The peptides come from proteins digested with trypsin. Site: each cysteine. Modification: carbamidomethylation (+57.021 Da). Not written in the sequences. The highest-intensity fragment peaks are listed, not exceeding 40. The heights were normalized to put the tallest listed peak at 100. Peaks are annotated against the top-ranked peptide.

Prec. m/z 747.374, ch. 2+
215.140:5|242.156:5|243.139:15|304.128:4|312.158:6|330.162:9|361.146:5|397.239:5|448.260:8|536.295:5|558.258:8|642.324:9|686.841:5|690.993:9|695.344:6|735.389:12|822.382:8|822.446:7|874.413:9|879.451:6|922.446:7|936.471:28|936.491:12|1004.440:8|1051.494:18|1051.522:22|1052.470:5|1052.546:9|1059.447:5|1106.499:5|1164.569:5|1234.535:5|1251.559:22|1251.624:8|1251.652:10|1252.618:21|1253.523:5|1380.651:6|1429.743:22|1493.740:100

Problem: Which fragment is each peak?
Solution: 1493.740 parent; 936.471 y_10; 1051.494 y_11; 735.389 y_7; 330.162 b_3; 1251.624 y_13; 822.446 y_8; 1380.651 y_14; 312.158 b_3-H2O; 879.451 y_9; 1164.569 y_12; 215.140 a_2

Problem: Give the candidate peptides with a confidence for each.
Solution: LESLDGGSSLSSSVR (prob. 0.99)

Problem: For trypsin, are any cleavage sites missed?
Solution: No missed cleavages.

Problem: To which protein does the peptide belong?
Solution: Neurofascin/L1/NrCAM C-terminal domain-containing protein (D915_000770, A0A4E0S339), residues 518 to 532.